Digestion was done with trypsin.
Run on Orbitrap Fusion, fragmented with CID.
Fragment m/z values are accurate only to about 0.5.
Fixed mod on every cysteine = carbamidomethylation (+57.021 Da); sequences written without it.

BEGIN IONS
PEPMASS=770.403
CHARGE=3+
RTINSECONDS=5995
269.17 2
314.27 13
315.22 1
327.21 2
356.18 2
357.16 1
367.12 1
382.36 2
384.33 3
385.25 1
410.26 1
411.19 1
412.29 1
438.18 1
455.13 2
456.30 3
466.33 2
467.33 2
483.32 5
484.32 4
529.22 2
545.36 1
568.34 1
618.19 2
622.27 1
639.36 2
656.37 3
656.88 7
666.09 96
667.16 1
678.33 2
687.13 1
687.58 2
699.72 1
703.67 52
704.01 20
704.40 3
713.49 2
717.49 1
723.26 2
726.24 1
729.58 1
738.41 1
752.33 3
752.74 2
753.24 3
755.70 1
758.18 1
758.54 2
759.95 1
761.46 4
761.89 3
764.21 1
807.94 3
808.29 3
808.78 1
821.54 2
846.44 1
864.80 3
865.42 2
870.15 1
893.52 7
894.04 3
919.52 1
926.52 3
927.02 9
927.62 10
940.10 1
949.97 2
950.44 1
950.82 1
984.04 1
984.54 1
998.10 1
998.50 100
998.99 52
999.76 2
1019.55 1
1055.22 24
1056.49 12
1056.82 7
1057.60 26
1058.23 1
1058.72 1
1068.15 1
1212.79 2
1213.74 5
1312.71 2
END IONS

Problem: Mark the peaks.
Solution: [(314.27, "b3"), (666.09, "y19^3"), (703.67, "y20^3"), (807.94, "y15^2"), (821.54, "y8"), (864.80, "y16^2"), (949.97, "y18^2"), (998.50, "y19^2"), (1055.22, "y20^2")]

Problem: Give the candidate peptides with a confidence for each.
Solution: TVLPIGNPESVFAYGPVHQGAR (99%)